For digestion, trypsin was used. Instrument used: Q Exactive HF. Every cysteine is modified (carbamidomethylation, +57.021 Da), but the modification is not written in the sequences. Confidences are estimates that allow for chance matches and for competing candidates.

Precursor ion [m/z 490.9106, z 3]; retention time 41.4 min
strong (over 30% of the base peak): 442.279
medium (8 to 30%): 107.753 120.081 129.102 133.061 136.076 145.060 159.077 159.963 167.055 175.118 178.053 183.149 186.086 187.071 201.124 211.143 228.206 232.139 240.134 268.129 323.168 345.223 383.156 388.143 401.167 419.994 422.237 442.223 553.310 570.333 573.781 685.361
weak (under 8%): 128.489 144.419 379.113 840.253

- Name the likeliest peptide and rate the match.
    EGVDLSGQDQPLGR 99%

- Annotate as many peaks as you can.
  [(145.060, "int SG"), (159.077, "a2"), (175.118, "y1"), (183.149, "int PL-CO"), (186.086, "int GQ"), (187.071, "b2"), (201.124, "int LS"), (211.143, "int PL"), (232.139, "y2"), (268.129, "b3-H2O"), (345.223, "y3"), (383.156, "b4-H2O"), (388.143, "int SGQD"), (401.167, "b4"), (442.279, "y4"), (553.310, "y5-NH3"), (570.333, "y5"), (685.361, "y6")]

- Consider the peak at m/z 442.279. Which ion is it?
  Assignment for m/z 442.279: y4, i.e. the last 4 residues (PLGR), charge 1+.

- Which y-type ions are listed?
  y1, y2, y3, y4, y5 and y6.

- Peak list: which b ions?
  b2 and b4.